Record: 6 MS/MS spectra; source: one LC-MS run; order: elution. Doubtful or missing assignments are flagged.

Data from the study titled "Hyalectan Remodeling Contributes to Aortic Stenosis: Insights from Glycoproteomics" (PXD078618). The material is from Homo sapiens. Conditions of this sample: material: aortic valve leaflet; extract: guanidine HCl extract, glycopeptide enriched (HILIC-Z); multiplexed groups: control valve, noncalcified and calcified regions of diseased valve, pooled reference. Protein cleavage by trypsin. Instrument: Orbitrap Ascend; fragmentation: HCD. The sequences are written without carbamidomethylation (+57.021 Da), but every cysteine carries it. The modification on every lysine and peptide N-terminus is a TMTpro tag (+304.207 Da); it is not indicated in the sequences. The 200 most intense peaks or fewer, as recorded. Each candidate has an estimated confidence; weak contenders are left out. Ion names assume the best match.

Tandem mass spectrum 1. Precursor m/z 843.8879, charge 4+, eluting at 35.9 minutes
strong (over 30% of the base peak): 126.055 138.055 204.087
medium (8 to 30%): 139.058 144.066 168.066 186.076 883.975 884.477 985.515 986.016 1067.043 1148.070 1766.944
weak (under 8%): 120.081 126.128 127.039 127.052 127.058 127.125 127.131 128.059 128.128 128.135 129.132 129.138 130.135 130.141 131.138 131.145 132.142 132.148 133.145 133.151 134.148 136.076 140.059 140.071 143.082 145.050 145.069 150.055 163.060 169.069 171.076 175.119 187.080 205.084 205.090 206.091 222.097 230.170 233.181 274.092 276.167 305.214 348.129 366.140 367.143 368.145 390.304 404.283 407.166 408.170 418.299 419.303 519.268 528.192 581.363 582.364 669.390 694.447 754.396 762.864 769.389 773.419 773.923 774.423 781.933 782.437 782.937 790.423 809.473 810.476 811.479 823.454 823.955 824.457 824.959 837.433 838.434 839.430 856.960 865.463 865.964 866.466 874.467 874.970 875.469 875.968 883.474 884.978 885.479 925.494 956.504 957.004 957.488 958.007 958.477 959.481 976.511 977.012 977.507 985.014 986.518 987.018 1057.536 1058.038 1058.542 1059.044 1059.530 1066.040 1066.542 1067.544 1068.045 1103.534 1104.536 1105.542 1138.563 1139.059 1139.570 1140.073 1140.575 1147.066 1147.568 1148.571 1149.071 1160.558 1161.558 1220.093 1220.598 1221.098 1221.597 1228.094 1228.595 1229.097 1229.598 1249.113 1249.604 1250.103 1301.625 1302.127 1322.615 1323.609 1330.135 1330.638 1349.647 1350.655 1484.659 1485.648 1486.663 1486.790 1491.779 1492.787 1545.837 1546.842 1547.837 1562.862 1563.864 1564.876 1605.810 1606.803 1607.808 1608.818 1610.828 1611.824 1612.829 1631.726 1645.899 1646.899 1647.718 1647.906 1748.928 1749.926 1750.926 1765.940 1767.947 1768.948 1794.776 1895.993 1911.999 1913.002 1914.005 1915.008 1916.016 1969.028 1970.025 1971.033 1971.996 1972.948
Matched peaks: 175.119 -> y(1); 418.299 -> b(1); 809.473 -> b(4); 138.055 -> HexNAc fragment oxonium; 144.066 -> HexNAc fragment oxonium; 168.066 -> HexNAc-2H2O oxonium; 186.076 -> HexNAc-H2O oxonium; 204.087 -> HexNAc oxonium; 366.140 -> HexHexNAc oxonium; 883.474 -> Y1++; 985.014 -> Y2++; 1066.040 -> Y3++; 1147.066 -> Y4++; 1765.940 -> Y1; 1911.999 -> Y1+Fuc; 305.214 -> cleaved tag; 126.128 -> tag reporter; 127.125 -> tag reporter; 127.131 -> tag reporter; 128.128 -> tag reporter; 128.135 -> tag reporter; 129.132 -> tag reporter; 129.138 -> tag reporter; 130.135 -> tag reporter; 130.141 -> tag reporter; 131.138 -> tag reporter; 131.145 -> tag reporter; 132.142 -> tag reporter; 132.148 -> tag reporter; 133.145 -> tag reporter; 133.151 -> tag reporter; 134.148 -> tag reporter; 139.058 -> HexNAc fragment oxonium isotope; 145.069 -> HexNAc fragment oxonium isotope; 169.069 -> HexNAc-2H2O oxonium isotope; 187.080 -> HexNAc-H2O oxonium isotope; 205.090 -> HexNAc oxonium isotope; 206.091 -> HexNAc oxonium 2nd isotope; 367.143 -> HexHexNAc oxonium isotope; 368.145 -> HexHexNAc oxonium 2nd isotope; 419.303 -> b(1) isotope; 810.476 -> b(4) isotope; 811.479 -> b(4) 2nd isotope; 883.975 -> Y1++ isotope; 884.477 -> Y1++ 2nd isotope; 884.978 -> Y1++ 3rd isotope; 985.515 -> Y2++ isotope; 986.016 -> Y2++ 2nd isotope; 986.518 -> Y2++ 3rd isotope; 1066.542 -> Y3++ isotope; 1067.043 -> Y3++ 2nd isotope; 1067.544 -> Y3++ 3rd isotope; 1766.944 -> Y1 isotope; 1767.947 -> Y1 2nd isotope; 1768.948 -> Y1 3rd isotope; 1913.002 -> Y1+Fuc isotope; 1914.005 -> Y1+Fuc 2nd isotope; 1915.008 -> Y1+Fuc 3rd isotope
Top hit: LYLDHNN[Glycan:HexNAc5Hex4Fuc1]LTR - 0.90
Precursor mass error: +0.8 ppm; Explained intensity: 71%; From protein: Fibromodulin (FMOD, Q06828)

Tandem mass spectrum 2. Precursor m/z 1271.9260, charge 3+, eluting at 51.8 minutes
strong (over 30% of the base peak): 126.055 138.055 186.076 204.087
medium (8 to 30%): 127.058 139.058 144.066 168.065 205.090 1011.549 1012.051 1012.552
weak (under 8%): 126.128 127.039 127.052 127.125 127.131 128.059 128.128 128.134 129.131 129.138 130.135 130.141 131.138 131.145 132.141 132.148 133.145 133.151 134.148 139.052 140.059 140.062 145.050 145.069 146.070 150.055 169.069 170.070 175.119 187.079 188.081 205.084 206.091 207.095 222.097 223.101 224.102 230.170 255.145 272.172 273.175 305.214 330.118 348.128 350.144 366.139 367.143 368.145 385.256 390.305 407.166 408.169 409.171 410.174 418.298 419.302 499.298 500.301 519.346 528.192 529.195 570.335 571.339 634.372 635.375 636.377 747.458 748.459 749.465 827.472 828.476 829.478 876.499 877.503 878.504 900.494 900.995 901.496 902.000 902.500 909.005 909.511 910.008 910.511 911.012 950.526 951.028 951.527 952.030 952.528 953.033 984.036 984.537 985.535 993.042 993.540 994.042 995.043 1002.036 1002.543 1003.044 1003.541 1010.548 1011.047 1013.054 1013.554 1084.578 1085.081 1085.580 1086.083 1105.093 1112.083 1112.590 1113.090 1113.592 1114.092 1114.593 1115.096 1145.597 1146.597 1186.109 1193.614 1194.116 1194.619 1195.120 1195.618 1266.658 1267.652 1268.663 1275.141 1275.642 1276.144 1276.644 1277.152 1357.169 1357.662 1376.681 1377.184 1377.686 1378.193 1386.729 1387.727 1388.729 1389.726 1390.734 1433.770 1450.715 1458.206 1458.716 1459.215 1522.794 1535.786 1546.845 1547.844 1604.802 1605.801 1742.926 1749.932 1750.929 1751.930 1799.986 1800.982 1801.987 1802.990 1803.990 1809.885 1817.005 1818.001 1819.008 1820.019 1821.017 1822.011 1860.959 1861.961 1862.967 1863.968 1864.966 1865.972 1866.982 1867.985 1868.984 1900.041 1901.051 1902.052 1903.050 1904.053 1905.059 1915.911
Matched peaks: none made
Top hit: not identified

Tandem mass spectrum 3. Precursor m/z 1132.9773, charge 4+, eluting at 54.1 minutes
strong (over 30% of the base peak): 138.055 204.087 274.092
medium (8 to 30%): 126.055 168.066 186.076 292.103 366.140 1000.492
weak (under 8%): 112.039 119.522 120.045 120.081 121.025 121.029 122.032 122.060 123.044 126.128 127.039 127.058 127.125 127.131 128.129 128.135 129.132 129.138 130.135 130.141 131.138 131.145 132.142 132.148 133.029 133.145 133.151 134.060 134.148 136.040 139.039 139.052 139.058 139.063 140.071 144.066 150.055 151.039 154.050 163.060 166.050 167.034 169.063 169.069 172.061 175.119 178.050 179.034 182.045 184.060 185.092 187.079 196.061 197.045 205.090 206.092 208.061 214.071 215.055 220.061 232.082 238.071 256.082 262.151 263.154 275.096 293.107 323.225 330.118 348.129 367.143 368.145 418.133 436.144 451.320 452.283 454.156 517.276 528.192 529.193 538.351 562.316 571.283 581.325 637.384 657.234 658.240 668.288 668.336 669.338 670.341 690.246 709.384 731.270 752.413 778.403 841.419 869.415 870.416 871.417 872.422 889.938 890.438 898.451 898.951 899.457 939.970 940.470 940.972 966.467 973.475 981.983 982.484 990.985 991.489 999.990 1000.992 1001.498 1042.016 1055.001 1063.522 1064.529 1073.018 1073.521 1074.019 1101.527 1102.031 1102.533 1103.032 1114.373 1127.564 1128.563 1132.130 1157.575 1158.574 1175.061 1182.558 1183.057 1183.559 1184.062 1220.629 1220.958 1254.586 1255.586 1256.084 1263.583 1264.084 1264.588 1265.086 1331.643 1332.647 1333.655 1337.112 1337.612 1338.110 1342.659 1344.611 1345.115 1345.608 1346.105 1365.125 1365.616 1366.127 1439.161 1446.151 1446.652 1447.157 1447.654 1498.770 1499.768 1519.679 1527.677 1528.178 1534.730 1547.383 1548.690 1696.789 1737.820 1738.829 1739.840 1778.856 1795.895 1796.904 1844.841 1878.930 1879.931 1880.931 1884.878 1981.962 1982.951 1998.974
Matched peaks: 262.151 -> y(2); 668.336 -> y(6); 1101.527 -> y(10); 138.055 -> HexNAc fragment oxonium; 144.066 -> HexNAc fragment oxonium; 168.066 -> HexNAc-2H2O oxonium; 186.076 -> HexNAc-H2O oxonium; 204.087 -> HexNAc oxonium; 274.092 -> NeuAc-H2O oxonium; 292.103 -> NeuAc oxonium; 366.140 -> HexHexNAc oxonium; 528.192 -> Hex2HexNAc oxonium; 657.234 -> HexHexNAcNeuAc oxonium; 999.990 -> Y1++; 1182.558 -> Y3++; 1263.583 -> Y4++; 1998.974 -> Y1; 126.128 -> tag reporter; 127.125 -> tag reporter; 127.131 -> tag reporter; 128.129 -> tag reporter; 128.135 -> tag reporter; 129.132 -> tag reporter; 129.138 -> tag reporter; 130.135 -> tag reporter; 130.141 -> tag reporter; 131.138 -> tag reporter; 131.145 -> tag reporter; 132.142 -> tag reporter; 132.148 -> tag reporter; 133.145 -> tag reporter; 133.151 -> tag reporter; 134.148 -> tag reporter; 139.058 -> HexNAc fragment oxonium isotope; 169.069 -> HexNAc-2H2O oxonium isotope; 187.079 -> HexNAc-H2O oxonium isotope; 205.090 -> HexNAc oxonium isotope; 206.092 -> HexNAc oxonium 2nd isotope; 263.154 -> y(2) isotope; 275.096 -> NeuAc-H2O oxonium isotope; 293.107 -> NeuAc oxonium isotope; 367.143 -> HexHexNAc oxonium isotope; 368.145 -> HexHexNAc oxonium 2nd isotope; 529.193 -> Hex2HexNAc oxonium isotope; 658.240 -> HexHexNAcNeuAc oxonium isotope; 669.338 -> y(6) isotope; 670.341 -> y(6) 2nd isotope; 1000.492 -> Y1++ isotope; 1000.992 -> Y1++ 2nd isotope; 1001.498 -> Y1++ 3rd isotope; 1102.533 -> y(10) isotope; 1183.057 -> Y3++ isotope; 1183.559 -> Y3++ 2nd isotope; 1184.062 -> Y3++ 3rd isotope; 1264.084 -> Y4++ isotope; 1264.588 -> Y4++ 2nd isotope; 1265.086 -> Y4++ 3rd isotope
Top hit: FENQTGFPPPDSR plus an N-glycan near 2733 Da; its composition is open - 0.90

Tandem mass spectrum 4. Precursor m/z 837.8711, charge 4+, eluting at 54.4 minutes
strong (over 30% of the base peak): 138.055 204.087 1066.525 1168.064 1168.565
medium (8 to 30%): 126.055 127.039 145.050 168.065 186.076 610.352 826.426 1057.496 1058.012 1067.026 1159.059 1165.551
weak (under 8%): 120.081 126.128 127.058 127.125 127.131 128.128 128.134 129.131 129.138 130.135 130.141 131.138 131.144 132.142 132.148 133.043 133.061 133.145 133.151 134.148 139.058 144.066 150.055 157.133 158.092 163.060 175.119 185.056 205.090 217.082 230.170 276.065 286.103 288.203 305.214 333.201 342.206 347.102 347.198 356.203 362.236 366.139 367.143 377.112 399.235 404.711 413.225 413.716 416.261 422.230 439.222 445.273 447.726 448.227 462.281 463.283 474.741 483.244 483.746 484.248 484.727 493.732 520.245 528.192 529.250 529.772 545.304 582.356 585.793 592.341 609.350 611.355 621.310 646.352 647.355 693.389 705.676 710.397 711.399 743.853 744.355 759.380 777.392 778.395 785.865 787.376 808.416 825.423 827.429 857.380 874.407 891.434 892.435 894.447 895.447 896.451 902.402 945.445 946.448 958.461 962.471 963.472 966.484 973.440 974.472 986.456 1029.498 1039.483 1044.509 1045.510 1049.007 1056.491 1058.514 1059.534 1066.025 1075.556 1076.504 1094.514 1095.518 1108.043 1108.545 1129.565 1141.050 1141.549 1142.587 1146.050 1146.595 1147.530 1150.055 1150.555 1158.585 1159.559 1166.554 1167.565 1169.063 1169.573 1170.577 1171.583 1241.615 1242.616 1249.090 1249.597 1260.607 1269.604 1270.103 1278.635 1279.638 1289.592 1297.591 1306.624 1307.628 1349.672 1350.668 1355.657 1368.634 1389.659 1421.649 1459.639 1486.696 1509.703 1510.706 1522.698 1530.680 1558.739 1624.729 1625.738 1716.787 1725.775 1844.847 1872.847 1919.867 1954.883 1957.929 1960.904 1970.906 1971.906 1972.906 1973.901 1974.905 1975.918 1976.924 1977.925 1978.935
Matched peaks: 175.119 -> y(1); 288.203 -> y(2); 416.261 -> y(3); 545.304 -> y(4); 646.352 -> y(5); 777.392 -> y(6); 891.434 -> y(7); 962.471 -> y(8); 1075.556 -> y(9); 1146.595 -> y(10); 1306.624 -> y(11); 362.236 -> b(1); 463.283 -> b(2); 610.352 -> b(3); 711.399 -> b(4); 826.426 -> b(5); 986.456 -> b(6); 1057.496 -> b(7); 1170.577 -> b(8); 1241.615 -> b(9); 1355.657 -> b(10); 874.407 -> y(7)-NH3; 945.445 -> y(8)-NH3; 1039.483 -> b(7)-H2O; 958.461 -> a(6); 1029.498 -> a(7); 1142.587 -> a(8); 138.055 -> HexNAc fragment oxonium; 144.066 -> HexNAc fragment oxonium; 168.065 -> HexNAc-2H2O oxonium; 186.076 -> HexNAc-H2O oxonium; 204.087 -> HexNAc oxonium; 366.139 -> HexHexNAc oxonium; 528.192 -> Hex2HexNAc oxonium; 1066.525 -> Y0++; 1168.064 -> Y1++; 1269.604 -> Y2++; 217.082 -> TD internal; 276.065 -> DC internal; 347.102 -> DCA internal; 377.112 -> TDC internal; 120.081 -> immonium F; 133.043 -> immonium C(cam); 305.214 -> cleaved tag; 126.128 -> tag reporter; 127.125 -> tag reporter; 127.131 -> tag reporter; 128.128 -> tag reporter; 128.134 -> tag reporter; 129.131 -> tag reporter; 129.138 -> tag reporter; 130.135 -> tag reporter; 130.141 -> tag reporter; 131.138 -> tag reporter; 131.144 -> tag reporter; 132.142 -> tag reporter; 132.148 -> tag reporter; 133.145 -> tag reporter; 133.151 -> tag reporter; 134.148 -> tag reporter; 139.058 -> HexNAc fragment oxonium isotope; 205.090 -> HexNAc oxonium isotope; 367.143 -> HexHexNAc oxonium isotope; 611.355 -> b(3) isotope; 647.355 -> y(5) isotope; 778.395 -> y(6) isotope; 827.429 -> b(5) isotope; 892.435 -> y(7) isotope; 946.448 -> y(8)-NH3 isotope; 963.472 -> y(8) isotope; 1067.026 -> Y0++ isotope; 1168.565 -> Y1++ isotope; 1169.063 -> Y1++ 2nd isotope; 1169.573 -> Y1++ 3rd isotope; 1171.583 -> b(8) isotope; 1242.616 -> b(9) isotope; 1270.103 -> Y2++ isotope; 1307.628 -> y(11) isotope
Top hit: GTFTDCALAN[Glycan:HexNAc2Hex5]MTEQIR - 0.90
Precursor mass error: -1.1 ppm; Explained intensity: 69%; From protein: Collagen alpha-2(VI) chain (COL6A2, P12110)

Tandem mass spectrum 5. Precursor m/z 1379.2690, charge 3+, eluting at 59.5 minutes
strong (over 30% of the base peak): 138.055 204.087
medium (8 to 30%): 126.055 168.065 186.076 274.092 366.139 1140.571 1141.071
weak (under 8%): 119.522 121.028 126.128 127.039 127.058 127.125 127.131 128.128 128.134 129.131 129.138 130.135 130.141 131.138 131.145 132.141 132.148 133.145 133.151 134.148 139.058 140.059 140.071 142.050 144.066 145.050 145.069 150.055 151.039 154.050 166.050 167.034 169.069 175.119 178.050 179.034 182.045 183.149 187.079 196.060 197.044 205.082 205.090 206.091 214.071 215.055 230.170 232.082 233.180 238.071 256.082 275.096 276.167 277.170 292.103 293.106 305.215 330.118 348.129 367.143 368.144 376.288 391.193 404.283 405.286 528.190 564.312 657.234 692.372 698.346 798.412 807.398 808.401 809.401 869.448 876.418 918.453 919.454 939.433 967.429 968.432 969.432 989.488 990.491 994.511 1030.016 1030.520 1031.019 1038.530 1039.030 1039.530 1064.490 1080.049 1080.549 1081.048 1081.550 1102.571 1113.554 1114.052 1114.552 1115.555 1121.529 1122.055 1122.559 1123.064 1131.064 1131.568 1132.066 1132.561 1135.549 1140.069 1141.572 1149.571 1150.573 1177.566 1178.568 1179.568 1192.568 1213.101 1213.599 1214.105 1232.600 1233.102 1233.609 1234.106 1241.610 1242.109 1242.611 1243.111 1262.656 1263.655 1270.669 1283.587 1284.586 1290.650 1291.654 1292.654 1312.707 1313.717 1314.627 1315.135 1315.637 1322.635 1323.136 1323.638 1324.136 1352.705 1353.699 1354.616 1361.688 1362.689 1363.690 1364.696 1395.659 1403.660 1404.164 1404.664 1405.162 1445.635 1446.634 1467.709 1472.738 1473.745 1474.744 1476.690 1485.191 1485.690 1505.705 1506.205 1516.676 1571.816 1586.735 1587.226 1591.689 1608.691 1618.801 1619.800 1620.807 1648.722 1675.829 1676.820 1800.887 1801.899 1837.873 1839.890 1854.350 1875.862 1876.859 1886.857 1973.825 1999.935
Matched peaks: 276.167 -> y(2); 404.283 -> b(1); 807.398 -> b(4); 967.429 -> b(5); 1177.566 -> b(7); 1290.650 -> b(8); 1361.688 -> b(9); 939.433 -> a(5); 1149.571 -> a(7); 1262.656 -> a(8); 138.055 -> HexNAc fragment oxonium; 144.066 -> HexNAc fragment oxonium; 168.065 -> HexNAc-2H2O oxonium; 186.076 -> HexNAc-H2O oxonium; 204.087 -> HexNAc oxonium; 274.092 -> NeuAc-H2O oxonium; 292.103 -> NeuAc oxonium; 366.139 -> HexHexNAc oxonium; 1038.530 -> Y0++; 1140.069 -> Y1++; 1241.610 -> Y2++; 1322.635 -> Y3++; 305.215 -> cleaved tag; 126.128 -> tag reporter; 127.125 -> tag reporter; 127.131 -> tag reporter; 128.128 -> tag reporter; 128.134 -> tag reporter; 129.131 -> tag reporter; 129.138 -> tag reporter; 130.135 -> tag reporter; 130.141 -> tag reporter; 131.138 -> tag reporter; 131.145 -> tag reporter; 132.141 -> tag reporter; 132.148 -> tag reporter; 133.145 -> tag reporter; 133.151 -> tag reporter; 134.148 -> tag reporter; 139.058 -> HexNAc fragment oxonium isotope; 145.069 -> HexNAc fragment oxonium isotope; 169.069 -> HexNAc-2H2O oxonium isotope; 187.079 -> HexNAc-H2O oxonium isotope; 205.090 -> HexNAc oxonium isotope; 206.091 -> HexNAc oxonium 2nd isotope; 275.096 -> NeuAc-H2O oxonium isotope; 277.170 -> y(2) isotope; 293.106 -> NeuAc oxonium isotope; 367.143 -> HexHexNAc oxonium isotope; 368.144 -> HexHexNAc oxonium 2nd isotope; 405.286 -> b(1) isotope; 808.401 -> b(4) isotope; 809.401 -> b(4) 2nd isotope; 968.432 -> b(5) isotope; 969.432 -> b(5) 2nd isotope; 1039.030 -> Y0++ isotope; 1039.530 -> Y0++ 2nd isotope; 1140.571 -> Y1++ isotope; 1141.071 -> Y1++ 2nd isotope; 1141.572 -> Y1++ 3rd isotope; 1150.573 -> a(7) isotope; 1178.568 -> b(7) isotope; 1179.568 -> b(7) 2nd isotope; 1242.109 -> Y2++ isotope; 1242.611 -> Y2++ 2nd isotope; 1243.111 -> Y2++ 3rd isotope; 1263.655 -> a(8) isotope; 1291.654 -> b(8) isotope; 1292.654 -> b(8) 2nd isotope; 1323.136 -> Y3++ isotope; 1323.638 -> Y3++ 2nd isotope; 1324.136 -> Y3++ 3rd isotope; 1362.689 -> b(9) isotope; 1363.690 -> b(9) 2nd isotope; 1364.696 -> b(9) 3rd isotope
Top hit: VCQDCPLLAPLNDTR carrying about 2060 Da of N-glycan of unsettled composition - 0.90

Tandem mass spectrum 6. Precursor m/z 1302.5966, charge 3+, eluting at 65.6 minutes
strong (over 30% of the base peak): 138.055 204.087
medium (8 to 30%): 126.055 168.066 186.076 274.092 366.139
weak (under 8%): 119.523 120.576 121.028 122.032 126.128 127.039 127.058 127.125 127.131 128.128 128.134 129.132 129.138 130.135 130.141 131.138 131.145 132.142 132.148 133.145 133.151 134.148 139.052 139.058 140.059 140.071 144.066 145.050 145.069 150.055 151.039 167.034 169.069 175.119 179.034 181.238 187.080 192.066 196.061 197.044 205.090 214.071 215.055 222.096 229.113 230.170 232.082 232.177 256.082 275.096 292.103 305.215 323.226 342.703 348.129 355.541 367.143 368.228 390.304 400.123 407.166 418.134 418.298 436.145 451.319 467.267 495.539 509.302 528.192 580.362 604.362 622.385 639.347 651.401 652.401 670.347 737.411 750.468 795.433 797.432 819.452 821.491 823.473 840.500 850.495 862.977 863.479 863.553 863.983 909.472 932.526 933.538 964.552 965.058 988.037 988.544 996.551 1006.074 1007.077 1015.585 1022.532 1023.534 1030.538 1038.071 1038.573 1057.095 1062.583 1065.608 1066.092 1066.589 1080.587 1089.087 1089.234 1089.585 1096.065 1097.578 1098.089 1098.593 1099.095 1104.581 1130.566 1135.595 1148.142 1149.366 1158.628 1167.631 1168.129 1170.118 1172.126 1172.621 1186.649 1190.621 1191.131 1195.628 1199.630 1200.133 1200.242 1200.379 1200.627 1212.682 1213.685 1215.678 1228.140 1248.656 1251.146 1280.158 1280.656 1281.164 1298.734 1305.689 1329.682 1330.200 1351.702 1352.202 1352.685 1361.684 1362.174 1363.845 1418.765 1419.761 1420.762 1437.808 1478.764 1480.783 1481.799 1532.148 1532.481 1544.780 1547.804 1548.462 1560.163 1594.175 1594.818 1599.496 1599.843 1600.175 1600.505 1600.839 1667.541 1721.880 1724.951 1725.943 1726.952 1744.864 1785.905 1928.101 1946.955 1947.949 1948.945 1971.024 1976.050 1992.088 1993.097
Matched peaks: none made
Top hit: no peptide assigned